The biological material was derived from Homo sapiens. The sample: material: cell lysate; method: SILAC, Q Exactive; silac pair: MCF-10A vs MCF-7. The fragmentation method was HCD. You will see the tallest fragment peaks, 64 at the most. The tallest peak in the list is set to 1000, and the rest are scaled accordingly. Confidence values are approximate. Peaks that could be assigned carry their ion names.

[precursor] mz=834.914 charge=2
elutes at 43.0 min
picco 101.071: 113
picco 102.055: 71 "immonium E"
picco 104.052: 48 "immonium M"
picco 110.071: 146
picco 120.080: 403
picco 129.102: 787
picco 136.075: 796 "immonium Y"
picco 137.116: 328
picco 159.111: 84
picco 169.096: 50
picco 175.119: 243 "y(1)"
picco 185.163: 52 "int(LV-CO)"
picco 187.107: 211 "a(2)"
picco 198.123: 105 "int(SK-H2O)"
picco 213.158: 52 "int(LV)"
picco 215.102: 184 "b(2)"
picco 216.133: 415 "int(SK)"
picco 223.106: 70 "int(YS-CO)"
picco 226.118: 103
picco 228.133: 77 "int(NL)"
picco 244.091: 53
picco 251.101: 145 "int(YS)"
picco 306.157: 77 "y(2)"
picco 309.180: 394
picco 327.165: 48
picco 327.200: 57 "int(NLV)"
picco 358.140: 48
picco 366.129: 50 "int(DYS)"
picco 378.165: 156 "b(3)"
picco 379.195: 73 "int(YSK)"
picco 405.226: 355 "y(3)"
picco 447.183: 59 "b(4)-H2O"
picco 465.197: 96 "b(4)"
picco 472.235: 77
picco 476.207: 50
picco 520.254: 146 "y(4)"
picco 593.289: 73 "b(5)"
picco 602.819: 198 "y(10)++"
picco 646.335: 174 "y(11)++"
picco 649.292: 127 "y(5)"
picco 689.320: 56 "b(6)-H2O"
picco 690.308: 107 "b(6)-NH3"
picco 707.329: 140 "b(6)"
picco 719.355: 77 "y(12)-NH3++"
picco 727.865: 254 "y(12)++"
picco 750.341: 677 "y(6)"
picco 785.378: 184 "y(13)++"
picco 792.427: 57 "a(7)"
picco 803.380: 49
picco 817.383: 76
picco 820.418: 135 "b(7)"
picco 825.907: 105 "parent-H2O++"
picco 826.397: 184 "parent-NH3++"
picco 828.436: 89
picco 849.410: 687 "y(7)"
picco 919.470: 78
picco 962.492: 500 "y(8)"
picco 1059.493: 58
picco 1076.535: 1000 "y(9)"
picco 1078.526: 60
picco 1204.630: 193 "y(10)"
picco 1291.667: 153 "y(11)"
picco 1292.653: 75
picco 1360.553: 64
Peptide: VDYSKNLVTEDVMR
Confidence in the match: 99%
Mods: none
Theoretical neutral mass: 1667.8189 Da
Bonds covered: 13 of 13
Protein match: Glucose-6-phosphate isomerase (GPI, P06744)
Stretches of unproven order: none